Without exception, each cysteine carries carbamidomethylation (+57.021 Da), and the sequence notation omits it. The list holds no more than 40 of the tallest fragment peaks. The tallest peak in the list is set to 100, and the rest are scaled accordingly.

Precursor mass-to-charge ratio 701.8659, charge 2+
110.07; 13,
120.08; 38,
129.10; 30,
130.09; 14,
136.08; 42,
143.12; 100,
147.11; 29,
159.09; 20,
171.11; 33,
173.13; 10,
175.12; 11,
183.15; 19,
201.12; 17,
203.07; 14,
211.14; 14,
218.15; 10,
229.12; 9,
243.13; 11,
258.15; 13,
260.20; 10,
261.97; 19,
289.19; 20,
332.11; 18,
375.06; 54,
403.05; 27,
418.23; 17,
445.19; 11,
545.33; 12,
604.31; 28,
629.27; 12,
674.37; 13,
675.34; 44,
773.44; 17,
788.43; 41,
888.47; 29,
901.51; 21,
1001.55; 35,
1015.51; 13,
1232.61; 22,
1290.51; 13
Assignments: y1 (147.11); y2 (218.15); y3 (289.19); y4 (418.23); y5 (604.31); y6 (675.34); y7 (788.43); y8 (901.51); y11 (1232.61); b2 (171.11); b3 (258.15); y1-H2O (129.10); y1-NH3 (130.09); y2-NH3 (201.12); a2 (143.12); internal-SD (203.07); internal-EL (243.13); internal-SDE (332.11); internal-ISDE (445.19); imm. W (159.09)
Best hit: GISDELLAWEAAK - 99%
Modified residues: none; Chemical formula: C63H99N15O21; Share of listed intensity explained: 56%; Backbone bonds with an ion: 10 of 12; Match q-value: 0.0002; Measured neutral mass: 1401.717 Da; Peptide ends: one end was not made by the enzyme; Stretches of unproven order: G1-I2, D4-E5

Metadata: The digesting enzyme was trypsin. Setup: Orbitrap Exploris 480, HCD.